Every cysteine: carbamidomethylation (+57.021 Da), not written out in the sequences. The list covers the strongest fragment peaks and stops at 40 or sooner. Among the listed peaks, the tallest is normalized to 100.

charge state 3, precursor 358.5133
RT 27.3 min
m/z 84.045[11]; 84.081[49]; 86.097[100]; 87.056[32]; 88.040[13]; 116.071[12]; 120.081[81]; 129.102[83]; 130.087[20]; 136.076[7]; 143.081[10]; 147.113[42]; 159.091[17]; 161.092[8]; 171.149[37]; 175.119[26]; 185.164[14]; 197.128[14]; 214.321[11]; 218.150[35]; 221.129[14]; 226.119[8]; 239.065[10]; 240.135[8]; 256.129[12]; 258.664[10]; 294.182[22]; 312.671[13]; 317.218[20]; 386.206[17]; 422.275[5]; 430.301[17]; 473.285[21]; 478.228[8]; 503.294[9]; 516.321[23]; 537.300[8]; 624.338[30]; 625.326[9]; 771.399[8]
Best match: NSTFSDKFK [very high]
PTMs: none
Precursor error: -0.8 ppm
Explained intensity: 48%
Bonds covered: 6 of 8
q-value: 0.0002
Residues whose order the peaks leave open: N1-T3
Labelled peaks:
m/z 84.045[11] "unassigned"; 84.081[49] "imm(K-NH3)"; 86.097[100] "unassigned"; 87.056[32] "a1"; 88.040[13] "imm(D)"; 116.071[12] "unassigned"; 120.081[81] "imm(F)"; 129.102[83] "y1-H2O"; 130.087[20] "y1-NH3"; 136.076[7] "unassigned"; 143.081[10] "unassigned"; 147.113[42] "y1"; 159.091[17] "unassigned"; 161.092[8] "unassigned"; 171.149[37] "unassigned"; 175.119[26] "unassigned"; 185.164[14] "unassigned"; 197.128[14] "unassigned"; 214.321[11] "unassigned"; 218.150[35] "unassigned"; 221.129[14] "unassigned"; 226.119[8] "unassigned"; 239.065[10] "unassigned"; 240.135[8] "unassigned"; 256.129[12] "unassigned"; 258.664[10] "unassigned"; 294.182[22] "y2"; 312.671[13] "y5^2"; 317.218[20] "unassigned"; 386.206[17] "y6^2"; 422.275[5] "y3"; 430.301[17] "unassigned"; 473.285[21] "unassigned"; 478.228[8] "int FSDK"; 503.294[9] "unassigned"; 516.321[23] "unassigned"; 537.300[8] "y4"; 624.338[30] "y5"; 625.326[9] "unassigned"; 771.399[8] "y6"

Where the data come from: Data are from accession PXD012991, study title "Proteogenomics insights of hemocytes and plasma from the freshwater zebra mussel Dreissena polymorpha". Sampled organism(s): Dreissena polymorpha. The sample was digested using trypsin. Note that the instrument was Q Exactive.